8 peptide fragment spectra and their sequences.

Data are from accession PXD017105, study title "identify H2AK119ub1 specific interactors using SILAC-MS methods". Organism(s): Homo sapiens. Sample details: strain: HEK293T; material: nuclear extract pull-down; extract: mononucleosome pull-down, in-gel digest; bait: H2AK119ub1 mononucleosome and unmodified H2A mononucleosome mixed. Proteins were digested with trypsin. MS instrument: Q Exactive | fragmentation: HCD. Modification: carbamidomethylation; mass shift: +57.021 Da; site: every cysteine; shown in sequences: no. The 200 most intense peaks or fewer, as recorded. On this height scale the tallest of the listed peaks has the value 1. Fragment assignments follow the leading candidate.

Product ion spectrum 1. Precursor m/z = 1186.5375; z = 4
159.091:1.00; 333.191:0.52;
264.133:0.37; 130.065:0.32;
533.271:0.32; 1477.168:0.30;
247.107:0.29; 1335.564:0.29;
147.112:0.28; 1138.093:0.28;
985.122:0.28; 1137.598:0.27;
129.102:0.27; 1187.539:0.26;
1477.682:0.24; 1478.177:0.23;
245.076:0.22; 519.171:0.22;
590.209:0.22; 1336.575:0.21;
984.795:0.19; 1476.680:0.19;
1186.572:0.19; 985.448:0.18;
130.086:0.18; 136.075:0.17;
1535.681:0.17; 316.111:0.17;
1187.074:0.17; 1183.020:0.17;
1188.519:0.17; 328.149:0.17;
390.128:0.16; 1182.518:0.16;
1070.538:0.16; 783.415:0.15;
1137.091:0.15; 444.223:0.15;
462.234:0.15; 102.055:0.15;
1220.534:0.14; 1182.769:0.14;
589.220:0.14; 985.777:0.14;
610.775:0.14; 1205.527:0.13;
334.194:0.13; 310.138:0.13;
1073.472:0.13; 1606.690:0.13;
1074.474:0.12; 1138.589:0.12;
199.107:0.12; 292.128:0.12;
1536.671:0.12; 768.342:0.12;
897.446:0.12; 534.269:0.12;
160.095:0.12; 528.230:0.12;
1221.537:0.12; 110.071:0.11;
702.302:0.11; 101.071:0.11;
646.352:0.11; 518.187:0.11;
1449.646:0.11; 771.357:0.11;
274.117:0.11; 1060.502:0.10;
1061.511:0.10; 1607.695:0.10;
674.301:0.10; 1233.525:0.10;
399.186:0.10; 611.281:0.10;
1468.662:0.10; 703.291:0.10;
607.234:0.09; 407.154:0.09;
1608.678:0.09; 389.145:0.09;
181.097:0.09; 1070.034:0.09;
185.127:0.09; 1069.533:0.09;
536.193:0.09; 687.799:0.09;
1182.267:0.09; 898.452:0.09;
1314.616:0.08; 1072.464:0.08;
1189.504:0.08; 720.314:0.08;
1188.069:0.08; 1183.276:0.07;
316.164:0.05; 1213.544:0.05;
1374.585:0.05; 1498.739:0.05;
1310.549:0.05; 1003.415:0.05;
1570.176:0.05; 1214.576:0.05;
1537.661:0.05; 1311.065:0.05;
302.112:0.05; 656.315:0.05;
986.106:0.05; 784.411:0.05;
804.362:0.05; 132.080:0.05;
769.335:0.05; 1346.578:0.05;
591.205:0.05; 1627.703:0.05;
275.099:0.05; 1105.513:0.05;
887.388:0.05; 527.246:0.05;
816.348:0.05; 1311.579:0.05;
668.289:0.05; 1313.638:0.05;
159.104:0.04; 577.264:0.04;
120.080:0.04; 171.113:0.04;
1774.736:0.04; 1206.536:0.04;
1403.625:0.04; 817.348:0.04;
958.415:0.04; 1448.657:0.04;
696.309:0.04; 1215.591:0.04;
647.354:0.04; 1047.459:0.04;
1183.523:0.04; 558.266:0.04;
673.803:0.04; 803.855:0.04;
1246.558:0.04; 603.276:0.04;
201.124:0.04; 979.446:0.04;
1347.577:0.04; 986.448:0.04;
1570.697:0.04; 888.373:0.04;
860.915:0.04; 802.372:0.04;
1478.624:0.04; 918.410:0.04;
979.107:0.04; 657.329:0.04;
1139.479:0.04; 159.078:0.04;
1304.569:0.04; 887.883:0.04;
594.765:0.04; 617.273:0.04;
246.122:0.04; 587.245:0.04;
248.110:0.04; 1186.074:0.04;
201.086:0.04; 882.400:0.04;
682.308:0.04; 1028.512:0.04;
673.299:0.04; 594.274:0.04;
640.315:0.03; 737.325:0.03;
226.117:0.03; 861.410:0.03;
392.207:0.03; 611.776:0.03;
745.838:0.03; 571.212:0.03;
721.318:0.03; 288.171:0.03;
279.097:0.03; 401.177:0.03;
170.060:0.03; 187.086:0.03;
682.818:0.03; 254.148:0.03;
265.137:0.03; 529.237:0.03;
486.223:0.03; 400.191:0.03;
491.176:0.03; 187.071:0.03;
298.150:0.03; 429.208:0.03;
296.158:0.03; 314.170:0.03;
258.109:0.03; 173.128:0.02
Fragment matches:
ion	m/z
imm(W)	159.091
y2	333.191
a2	264.133
y4	533.271
y10	1335.564
y1	147.112
y24+++ M+1	985.122
y1-H2O	129.102
DE internal	245.076
b4-NH3	519.171
b5-NH3	590.209
y10 M+1	1336.575
y24+++	984.795
y24++	1476.680
y24+++ M+2	985.448
y1-NH3	130.086
imm(Y)	136.075
y12	1535.681
DEA internal	316.111
parent-NH3++++ M+3	1183.020
b10-NH3	1188.519
EPT internal	328.149
b3-NH3	390.128
parent-NH3++++ M+1	1182.518
y6	783.415
y3-H2O	444.223
y3	462.234
imm(E)	102.055
y9	1220.534
parent-NH3++++ M+2	1182.769
b5-H2O	589.220
y24+++ M+3	985.777
y9++	610.775
b10	1205.527
y2 M+1	334.194
EPT-H2O internal	310.138
b9-NH3	1073.472
b9-NH3 M+1	1074.474
PT internal	199.107
b2	292.128
y12 M+1	1536.671
y12++	768.342
y7	897.446
y4 M+1	534.269
imm(W) M+1	160.095
PTEAE internal	528.230
y9 M+1	1221.537
imm(H)	110.071
b6-H2O	702.302
a1	101.071
y5	646.352
b4-H2O	518.187
b2-H2O	274.117
y8	1060.502
y8 M+1	1061.511
PTEA internal	399.186
y9++ M+1	611.281
b6-NH3	703.291
b5	607.234
b3	407.154
b3-H2O	389.145
PT-H2O internal	181.097
AL internal	185.127
b4	536.193
b11-NH3++	687.799
parent-NH3++++	1182.267
y7 M+1	898.452
b6	720.314
y2-NH3	316.164
b11-NH3	1374.585
DW internal	302.112
y6 M+1	784.411
y13++ M+1	804.362
b23-NH3++	1346.578
b2-NH3	275.099
b15-H2O++	887.388
b7-H2O	816.348
y10++	668.289
imm(F)	120.080
PT-CO internal	171.113
b15-NH3	1774.736
b10 M+1	1206.536
b7-H2O M+1	817.348
y11	1448.657
b11++	696.309
y5 M+1	647.354
KQDW internal	558.266
y13++	803.855
b10++	603.276
SL internal	201.124
y21-NH3++	1304.569
b15-H2O++ M+1	887.883
b10-NH3++	594.765
EA internal	201.086
b10-H2O++	594.274
b12-NH3++	737.325
y6++	392.207
b12++	745.838
b6 M+1	721.318
YD internal	279.097
DWV internal	401.177
a2 M+1	265.137
QDWV internal	529.237
PTEA internal M+1	400.191
GE internal	187.071
WEL internal	429.208
EAL-H2O internal	296.158
EAL internal	314.170
SL-CO internal	173.128
ID: QYDEALNKQDWVDGEPTEAEKDFWELASLDCYNHLAEWK
Certainty: probable, 90%
Modifications: only the fixed ones
Intensity explained: 65%
Cleavages seen: 22 of 38
Protein: DNA-dependent protein kinase catalytic subunit (PRKDC, P78527)

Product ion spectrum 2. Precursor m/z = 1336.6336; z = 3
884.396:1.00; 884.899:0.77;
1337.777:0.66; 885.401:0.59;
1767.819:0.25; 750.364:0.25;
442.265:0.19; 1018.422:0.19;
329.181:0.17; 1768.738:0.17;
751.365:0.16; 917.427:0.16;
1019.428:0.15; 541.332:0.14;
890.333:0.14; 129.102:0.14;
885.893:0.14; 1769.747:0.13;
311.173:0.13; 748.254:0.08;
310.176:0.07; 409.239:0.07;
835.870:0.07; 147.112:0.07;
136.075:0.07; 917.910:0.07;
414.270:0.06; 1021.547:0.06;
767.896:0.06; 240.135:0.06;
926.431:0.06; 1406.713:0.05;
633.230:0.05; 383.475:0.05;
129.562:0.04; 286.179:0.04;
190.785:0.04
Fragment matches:
ion	m/z
y15++	884.396
y15++ M+1	884.899
y15++ M+2	885.401
y6	750.364
b5	442.265
b4	329.181
y6 M+1	751.365
b18-H2O++	917.427
b6	541.332
a2	129.102
b4-H2O	311.173
PPCYDD internal	748.254
y2	310.176
y3	409.239
y14++	835.870
y1	147.112
imm(Y)	136.075
a5	414.270
b15++	767.896
b3-H2O	240.135
b18++	926.431
b14	1406.713
PPCYD internal	633.230
ID: GVTALVSDAIHNDLQDDSLYLPPCYDDAAKPEDVYK
Certainty: probable, 90%
Modifications: only the fixed ones
Intensity explained: 68%
Cleavages seen: 12 of 35
Protein: DNA-directed RNA polymerase I subunit RPA49 (POLR1E, Q9GZS1)

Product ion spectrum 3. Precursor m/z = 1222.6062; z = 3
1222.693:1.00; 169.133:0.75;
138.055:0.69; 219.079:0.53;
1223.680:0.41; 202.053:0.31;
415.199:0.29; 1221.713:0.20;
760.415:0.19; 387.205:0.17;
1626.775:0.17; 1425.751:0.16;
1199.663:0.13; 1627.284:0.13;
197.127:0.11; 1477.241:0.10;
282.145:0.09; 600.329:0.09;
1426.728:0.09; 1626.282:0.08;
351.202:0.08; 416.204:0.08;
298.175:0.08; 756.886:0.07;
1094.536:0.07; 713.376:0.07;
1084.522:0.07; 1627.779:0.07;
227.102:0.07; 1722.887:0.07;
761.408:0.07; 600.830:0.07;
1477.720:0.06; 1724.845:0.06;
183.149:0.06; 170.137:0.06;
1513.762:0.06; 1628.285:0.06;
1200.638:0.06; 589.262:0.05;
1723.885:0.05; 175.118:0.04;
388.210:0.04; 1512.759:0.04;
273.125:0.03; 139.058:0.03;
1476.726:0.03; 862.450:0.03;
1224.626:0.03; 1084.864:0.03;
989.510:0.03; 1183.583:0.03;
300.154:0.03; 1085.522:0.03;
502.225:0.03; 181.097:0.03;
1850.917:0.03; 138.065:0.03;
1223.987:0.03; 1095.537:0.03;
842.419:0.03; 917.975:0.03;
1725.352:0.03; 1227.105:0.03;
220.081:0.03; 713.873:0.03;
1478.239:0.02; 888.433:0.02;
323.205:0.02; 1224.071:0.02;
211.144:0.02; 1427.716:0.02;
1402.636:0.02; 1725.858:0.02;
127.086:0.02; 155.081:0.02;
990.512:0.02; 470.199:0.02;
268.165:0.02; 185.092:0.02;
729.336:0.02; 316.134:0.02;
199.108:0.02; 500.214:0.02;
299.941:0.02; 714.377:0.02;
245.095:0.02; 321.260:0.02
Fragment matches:
ion	m/z
b2	219.079
b4	415.199
y6	760.415
a4	387.205
y29++ M+1	1626.775
y12	1425.751
y10	1199.663
y29++ M+2	1627.284
PTT-H2O internal	282.145
y10++	600.329
y29++	1626.282
b4-CH4SO	351.202
b4 M+1	416.204
VPT internal	298.175
y13++	756.886
y12++	713.376
y29++ M+3	1627.779
y15	1722.887
y10++ M+1	600.830
y13 M+1	1513.762
PEFQS internal	589.262
y15 M+1	1723.885
y1	175.118
a4 M+1	388.210
y13	1512.759
y26++	1476.726
y8	989.510
PTT internal	300.154
PEFQ internal	502.225
b2 M+1	220.081
y12++ M+1	713.873
b2-CH4SO	155.081
y8 M+1	990.512
b3	316.134
y12++ M+2	714.377
ID: AM(ox)PVPTTPEFQSPVTTDQPISPEPITQPSCIKR
Certainty: probable, 90%
Modifications: oxidation on M2
Intensity explained: 38%
Cleavages seen: 11 of 32
Protein: Mediator of DNA damage checkpoint protein 1 (MDC1, Q14676)

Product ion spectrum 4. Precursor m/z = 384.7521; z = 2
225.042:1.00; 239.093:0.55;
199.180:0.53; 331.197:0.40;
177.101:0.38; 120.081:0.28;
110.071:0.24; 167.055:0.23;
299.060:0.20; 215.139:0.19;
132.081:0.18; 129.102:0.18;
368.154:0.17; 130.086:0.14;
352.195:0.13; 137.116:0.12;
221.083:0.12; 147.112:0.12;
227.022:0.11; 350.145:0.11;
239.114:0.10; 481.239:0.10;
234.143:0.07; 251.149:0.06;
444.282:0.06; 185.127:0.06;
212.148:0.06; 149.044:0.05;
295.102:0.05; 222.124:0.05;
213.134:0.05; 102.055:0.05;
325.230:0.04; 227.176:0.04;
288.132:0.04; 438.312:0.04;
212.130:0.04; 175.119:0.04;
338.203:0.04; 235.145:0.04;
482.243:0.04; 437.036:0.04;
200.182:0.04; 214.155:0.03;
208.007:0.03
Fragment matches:
ion	m/z
y3	331.197
y1-H2O	129.102
y1-NH3	130.086
y1	147.112
y2	234.143
y4	444.282
b3	325.230
b4	438.312
ID: KVPIPSK
Certainty: probable, 90%
Modifications: none
Intensity explained: 16%
Cleavages seen: 4 of 6
Protein: Transcription factor AP-2-epsilon (TFAP2E, Q6VUC0)

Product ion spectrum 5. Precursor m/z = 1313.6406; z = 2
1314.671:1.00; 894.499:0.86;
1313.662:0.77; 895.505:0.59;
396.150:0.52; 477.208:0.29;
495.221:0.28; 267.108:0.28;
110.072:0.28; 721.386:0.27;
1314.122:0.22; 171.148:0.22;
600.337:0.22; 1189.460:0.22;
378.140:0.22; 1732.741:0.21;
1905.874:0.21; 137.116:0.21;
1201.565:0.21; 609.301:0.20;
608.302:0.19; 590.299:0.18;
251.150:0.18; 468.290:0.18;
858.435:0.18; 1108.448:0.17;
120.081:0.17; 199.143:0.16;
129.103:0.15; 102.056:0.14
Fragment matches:
ion	m/z
y8	894.499
y8 M+1	895.505
b3	396.150
b4-H2O	477.208
b4	495.221
b2	267.108
imm(H)	110.072
b6	721.386
b3-H2O	378.140
y16	1905.874
b10	1201.565
b5	608.302
b5-H2O	590.299
IH internal	251.150
y4	468.290
b7	858.435
y1-H2O	129.103
a1	102.056
ID: EHEVLIHVEDETWDPTLDHLAK
Certainty: probable, 90%
Modifications: none
Intensity explained: 58%
Cleavages seen: 9 of 21
Protein: Bifunctional 3'-5' exonuclease/ATP-dependent helicase WRN (WRN, Q14191)

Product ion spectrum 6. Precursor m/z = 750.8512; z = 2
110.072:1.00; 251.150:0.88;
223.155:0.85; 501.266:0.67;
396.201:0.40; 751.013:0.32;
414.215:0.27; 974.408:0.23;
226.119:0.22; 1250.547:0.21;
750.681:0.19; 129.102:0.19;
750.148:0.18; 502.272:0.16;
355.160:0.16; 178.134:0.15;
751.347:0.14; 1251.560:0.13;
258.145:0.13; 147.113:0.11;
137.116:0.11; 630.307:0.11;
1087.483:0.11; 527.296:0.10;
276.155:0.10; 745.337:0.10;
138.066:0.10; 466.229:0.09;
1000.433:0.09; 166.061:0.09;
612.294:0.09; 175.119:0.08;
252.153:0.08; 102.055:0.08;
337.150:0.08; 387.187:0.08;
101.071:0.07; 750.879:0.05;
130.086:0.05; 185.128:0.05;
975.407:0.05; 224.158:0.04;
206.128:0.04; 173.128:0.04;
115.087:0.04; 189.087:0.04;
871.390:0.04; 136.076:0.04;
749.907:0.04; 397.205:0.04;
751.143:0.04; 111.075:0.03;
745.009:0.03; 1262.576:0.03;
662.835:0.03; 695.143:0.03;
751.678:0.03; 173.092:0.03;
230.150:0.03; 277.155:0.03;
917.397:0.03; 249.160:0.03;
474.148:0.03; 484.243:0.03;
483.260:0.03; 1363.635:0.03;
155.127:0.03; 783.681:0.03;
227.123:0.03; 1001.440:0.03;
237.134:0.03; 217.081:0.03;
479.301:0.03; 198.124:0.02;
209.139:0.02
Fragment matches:
ion	m/z
imm(H)	110.072
b2	251.150
a2	223.155
y4	501.266
b3-H2O	396.201
b3	414.215
y9	974.408
PQ internal	226.119
y11	1250.547
y1-H2O	129.102
y4 M+1	502.272
EPQ internal	355.160
y11 M+1	1251.560
y2-H2O	258.145
y1	147.113
y5	630.307
y10	1087.483
b4	527.296
y2	276.155
y6	745.337
b9	1000.433
y5-H2O	612.294
b2 M+1	252.153
imm(E)	102.055
EPQ-H2O internal	337.150
y3-NH3	387.187
imm(Q)	101.071
y1-NH3	130.086
y9 M+1	975.407
a2 M+1	224.158
b8	871.390
imm(Y)	136.076
b3-H2O M+1	397.205
imm(H) M+1	111.075
LY internal	277.155
y8	917.397
LY-CO internal	249.160
y4-NH3	484.243
y4-H2O	483.260
y12	1363.635
PQ internal M+1	227.123
b9 M+1	1001.440
PQ-CO internal	198.124
ID: HLYIGGDDEPQEK
Certainty: confident, 99%
Modifications: none
Intensity explained: 77%
Cleavages seen: 10 of 12
Protein: DNA ligase 4 (LIG4, P49917)

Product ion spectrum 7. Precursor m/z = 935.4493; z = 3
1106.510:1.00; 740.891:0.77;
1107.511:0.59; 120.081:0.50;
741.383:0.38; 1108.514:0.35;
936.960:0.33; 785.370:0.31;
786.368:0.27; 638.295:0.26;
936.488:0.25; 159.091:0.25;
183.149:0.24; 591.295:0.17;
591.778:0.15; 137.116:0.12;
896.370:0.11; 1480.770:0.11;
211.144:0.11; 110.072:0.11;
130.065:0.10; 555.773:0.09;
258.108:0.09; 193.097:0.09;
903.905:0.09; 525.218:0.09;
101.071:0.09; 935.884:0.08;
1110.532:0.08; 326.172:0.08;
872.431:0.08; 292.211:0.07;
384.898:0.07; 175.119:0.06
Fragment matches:
ion	m/z
y9	1106.510
y9 M+1	1107.511
imm(F)	120.081
y9 M+2	1108.514
b6	785.370
b6 M+1	786.368
b5	638.295
PL-CO internal	183.149
b10++	591.295
y7	896.370
PL internal	211.144
imm(H)	110.072
b9++	555.773
QE internal	258.108
b4	525.218
imm(Q)	101.071
b9	1110.532
PLD internal	326.172
y1	175.119
ID: SYHHLFPLDAFQEIPLEEYNGER
Certainty: probable, 90%
Modifications: none
Intensity explained: 61%
Cleavages seen: 8 of 22

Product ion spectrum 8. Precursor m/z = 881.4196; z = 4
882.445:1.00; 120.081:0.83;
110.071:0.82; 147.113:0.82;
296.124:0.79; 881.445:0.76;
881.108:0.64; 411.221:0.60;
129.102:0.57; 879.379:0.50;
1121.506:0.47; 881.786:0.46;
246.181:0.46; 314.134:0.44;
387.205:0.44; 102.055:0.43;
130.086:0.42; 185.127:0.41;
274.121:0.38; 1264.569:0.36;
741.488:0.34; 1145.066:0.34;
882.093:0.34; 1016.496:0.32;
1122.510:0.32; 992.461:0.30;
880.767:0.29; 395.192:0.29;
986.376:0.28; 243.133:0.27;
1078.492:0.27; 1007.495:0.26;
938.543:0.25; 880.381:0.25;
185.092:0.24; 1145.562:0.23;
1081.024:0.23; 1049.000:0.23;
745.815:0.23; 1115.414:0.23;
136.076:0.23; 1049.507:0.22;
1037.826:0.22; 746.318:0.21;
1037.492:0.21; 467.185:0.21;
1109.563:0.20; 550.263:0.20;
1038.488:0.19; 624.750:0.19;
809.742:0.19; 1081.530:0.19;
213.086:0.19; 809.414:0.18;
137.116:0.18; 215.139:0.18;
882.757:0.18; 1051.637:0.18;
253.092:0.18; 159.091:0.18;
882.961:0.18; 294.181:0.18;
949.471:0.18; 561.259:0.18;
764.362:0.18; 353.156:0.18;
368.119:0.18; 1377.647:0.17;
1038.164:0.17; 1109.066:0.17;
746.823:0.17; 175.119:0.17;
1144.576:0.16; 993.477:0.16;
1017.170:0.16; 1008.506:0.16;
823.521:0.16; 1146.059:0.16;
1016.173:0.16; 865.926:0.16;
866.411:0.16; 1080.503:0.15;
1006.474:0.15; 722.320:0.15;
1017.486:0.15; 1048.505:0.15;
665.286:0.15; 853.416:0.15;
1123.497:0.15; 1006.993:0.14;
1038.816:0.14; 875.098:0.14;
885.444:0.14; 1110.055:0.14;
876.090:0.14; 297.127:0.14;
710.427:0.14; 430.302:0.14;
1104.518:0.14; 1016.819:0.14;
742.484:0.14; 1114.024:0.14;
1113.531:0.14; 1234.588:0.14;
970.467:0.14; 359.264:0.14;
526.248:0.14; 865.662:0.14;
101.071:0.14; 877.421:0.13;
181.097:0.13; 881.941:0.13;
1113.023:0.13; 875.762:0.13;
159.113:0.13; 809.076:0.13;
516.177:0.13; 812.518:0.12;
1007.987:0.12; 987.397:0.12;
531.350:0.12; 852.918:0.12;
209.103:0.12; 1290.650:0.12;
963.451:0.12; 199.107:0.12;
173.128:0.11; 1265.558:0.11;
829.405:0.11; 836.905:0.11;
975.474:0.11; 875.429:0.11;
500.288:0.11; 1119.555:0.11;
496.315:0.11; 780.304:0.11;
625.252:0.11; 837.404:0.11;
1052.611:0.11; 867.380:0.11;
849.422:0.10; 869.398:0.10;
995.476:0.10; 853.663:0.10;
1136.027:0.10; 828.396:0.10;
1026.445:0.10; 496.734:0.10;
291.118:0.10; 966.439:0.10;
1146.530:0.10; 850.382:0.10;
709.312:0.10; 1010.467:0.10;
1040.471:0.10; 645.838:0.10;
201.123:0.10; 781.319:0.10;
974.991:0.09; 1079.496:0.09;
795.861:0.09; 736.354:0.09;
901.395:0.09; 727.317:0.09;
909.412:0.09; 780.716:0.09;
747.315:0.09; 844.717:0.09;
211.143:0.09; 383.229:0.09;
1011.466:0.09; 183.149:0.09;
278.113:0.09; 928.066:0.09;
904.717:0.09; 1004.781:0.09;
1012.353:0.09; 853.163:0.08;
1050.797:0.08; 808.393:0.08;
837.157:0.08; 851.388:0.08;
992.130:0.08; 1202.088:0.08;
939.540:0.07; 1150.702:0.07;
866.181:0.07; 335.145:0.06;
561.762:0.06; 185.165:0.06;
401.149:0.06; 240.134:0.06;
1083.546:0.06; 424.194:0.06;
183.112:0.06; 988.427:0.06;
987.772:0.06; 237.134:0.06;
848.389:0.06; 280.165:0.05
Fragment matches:
ion	m/z
imm(H)	110.071
y1	147.113
b3-H2O	296.124
y1-H2O	129.102
b8	879.379
b10	1121.506
y2	246.181
b3	314.134
imm(E)	102.055
y1-NH3	130.086
y7	741.488
b10 M+1	1122.510
b9	992.461
b4-H2O	395.192
y17++ M+1	1007.495
b8 M+1	880.381
a2	185.092
y26+++ M+1	1037.826
y26+++	1037.492
VHDD internal	467.185
b5	550.263
b2	213.086
y16++	949.471
b10++	561.259
HDD internal	368.119
y26+++ M+2	1038.164
y18++	1080.503
b6	665.286
y17++	1006.993
b3-H2O M+1	297.127
y4	430.302
y7 M+1	742.484
b11	1234.588
y3	359.264
y8	812.518
y5	531.350
b7	780.304
y19-H2O++	1136.027
y28++++	828.396
b9++	496.734
y17-CH4SO++	974.991
APLT internal	383.229
b23+++	928.066
a8	851.388
b10++ M+1	561.762
ID: DPTVHDDVLELEM(ox)DELNRHECM(ox)APLTALVK
Certainty: confident, 99%
Modifications: oxidation on M13 and oxidation on M22
Intensity explained: 31%
Cleavages seen: 20 of 29
Protein: DNA-dependent protein kinase catalytic subunit (PRKDC, P78527)